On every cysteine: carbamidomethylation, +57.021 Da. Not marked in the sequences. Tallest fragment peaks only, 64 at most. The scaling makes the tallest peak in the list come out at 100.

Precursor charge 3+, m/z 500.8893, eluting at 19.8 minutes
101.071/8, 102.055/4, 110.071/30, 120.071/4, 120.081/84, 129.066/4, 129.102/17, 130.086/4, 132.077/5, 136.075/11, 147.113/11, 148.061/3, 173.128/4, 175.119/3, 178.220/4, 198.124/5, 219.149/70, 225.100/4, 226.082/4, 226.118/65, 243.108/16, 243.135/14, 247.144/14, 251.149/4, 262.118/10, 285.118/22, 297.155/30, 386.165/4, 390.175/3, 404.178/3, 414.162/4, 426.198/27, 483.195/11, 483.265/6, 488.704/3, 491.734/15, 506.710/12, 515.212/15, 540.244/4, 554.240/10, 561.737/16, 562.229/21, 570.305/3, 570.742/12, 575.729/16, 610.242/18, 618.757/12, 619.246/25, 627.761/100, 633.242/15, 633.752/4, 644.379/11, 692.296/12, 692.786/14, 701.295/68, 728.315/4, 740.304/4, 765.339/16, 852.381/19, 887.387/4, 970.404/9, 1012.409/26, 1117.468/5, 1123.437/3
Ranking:
1) VFNQCSHLTEHE, 99%
Chemical formula: C63H93N19O22S; Monoisotopic mass: 1499.6463 Da; Error: -0.2 ppm; Share of listed intensity explained: 64%; Cleavages seen: 10 of 11; Termini: one end was not made by the enzyme
Annotated peaks:
m/z 627.76: y10++
m/z 120.08: imm F
m/z 219.15: a2
m/z 701.30: y11++
m/z 110.07: imm H
m/z 1012.41: y8
m/z 619.25: y10-NH3++
m/z 285.12: y2
m/z 562.23: y9-NH3++
m/z 852.38: y7
m/z 243.11: NQ internal
m/z 765.34: y6
m/z 561.74: y9-H2O++
m/z 515.21: y4
m/z 247.14: b2
m/z 692.79: y11-NH3++
m/z 618.76: y10-H2O++
m/z 570.74: y9++
m/z 506.71: y8++
m/z 692.30: y11-H2O++
m/z 262.12: FN internal
m/z 101.07: imm Q
m/z 414.16: y3
m/z 102.06: imm E
m/z 225.10: SH internal
m/z 251.15: HL internal
m/z 1123.44: y9-NH3
m/z 390.18: FNQ internal
m/z 148.06: y1

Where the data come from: The sample: run type: standard; material: synthetic tryptic peptide pool. Acquisition details: instrument Orbitrap Fusion ETD, fragmentation HCD. Sample: chemically synthesised peptides.